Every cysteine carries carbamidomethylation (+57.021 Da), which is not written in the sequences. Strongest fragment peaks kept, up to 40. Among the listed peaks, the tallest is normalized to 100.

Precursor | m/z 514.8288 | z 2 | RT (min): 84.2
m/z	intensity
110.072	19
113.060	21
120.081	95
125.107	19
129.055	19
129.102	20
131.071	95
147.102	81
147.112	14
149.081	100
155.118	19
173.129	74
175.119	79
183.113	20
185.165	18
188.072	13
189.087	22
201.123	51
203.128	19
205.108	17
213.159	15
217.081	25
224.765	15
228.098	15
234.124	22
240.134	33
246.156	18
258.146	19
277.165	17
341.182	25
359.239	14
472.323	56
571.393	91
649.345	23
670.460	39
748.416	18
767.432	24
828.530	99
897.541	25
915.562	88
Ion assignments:
y8 828.530
y5 571.393
y9 915.562
y1 175.119
a2 173.129
y4 472.323
b2 201.123
y6 670.460
b3-H2O 240.134
b4-H2O 341.182
b2-H2O 183.113
b3 258.146
y2 246.156
int. VL-CO 185.165
int. VL 213.159
y3 359.239
Possible identities:
  LSGTVVLLAR, probability 99%
Mods: none
Elemental formula: C46H85N13O13
Error: +4.0 ppm
Explained intensity: 49%
Protein: TIR domain-containing protein (CHLRE_06g278186v5, A0A2K3DP27)
Location: 47-56
Neutral mass: 1027.643 Da

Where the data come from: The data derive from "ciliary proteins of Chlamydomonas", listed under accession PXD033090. This one is from Chlamydomonas reinhardtii. Experimental condition: strain: 21gr (CC-1690, mt+); genotype: wild type; material: cilia. The proteins were cleaved with trypsin. The peptide ions were fragmented by HCD; the mass spectrometer was Q Exactive HF.